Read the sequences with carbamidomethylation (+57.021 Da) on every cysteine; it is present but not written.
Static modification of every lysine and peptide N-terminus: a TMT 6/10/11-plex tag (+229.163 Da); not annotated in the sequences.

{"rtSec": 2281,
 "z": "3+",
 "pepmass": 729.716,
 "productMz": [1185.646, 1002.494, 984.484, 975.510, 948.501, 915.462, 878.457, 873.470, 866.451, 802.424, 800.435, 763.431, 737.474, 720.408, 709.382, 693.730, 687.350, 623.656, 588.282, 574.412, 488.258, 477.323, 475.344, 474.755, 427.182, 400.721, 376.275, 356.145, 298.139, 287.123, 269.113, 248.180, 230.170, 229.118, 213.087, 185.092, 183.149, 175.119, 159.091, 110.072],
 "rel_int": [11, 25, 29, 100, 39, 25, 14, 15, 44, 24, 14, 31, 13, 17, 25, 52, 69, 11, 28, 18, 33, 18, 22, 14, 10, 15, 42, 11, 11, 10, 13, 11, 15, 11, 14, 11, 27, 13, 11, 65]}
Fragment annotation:
* 175.119 = y1
* 230.170 = whole tag
* 488.258 = y9++
* 588.282 = b4
* 687.350 = b5
* 763.431 = y7
* 800.435 = b6
* 878.457 = y8
* 915.462 = b7
* 975.510 = y9
* 984.484 = b8-H2O
* 1002.494 = b8
* 1185.646 = y11
Match: DGGEVIDSPIPDSTSTVIR (0.99)
Molecular formula: C90[13C]4H156N23[15N]O35
Matched intensity: 41%
Backbone bonds with an ion: 9 of 18
Protein: Betaine-aldehyde dehydrogenase (betB, A0ABX6NKS1)
Neutral mass: 2186.126 Da
Residues the ladder does not order: D1-E4, P9-I10, S13-I18

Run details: This one is from Oceanidesulfovibrio marinus. The sample: run type: fraction series; strain: CS1; material: cells. Cleaved with trypsin. Mass spectrometer Q Exactive Plus, fragmentation HCD.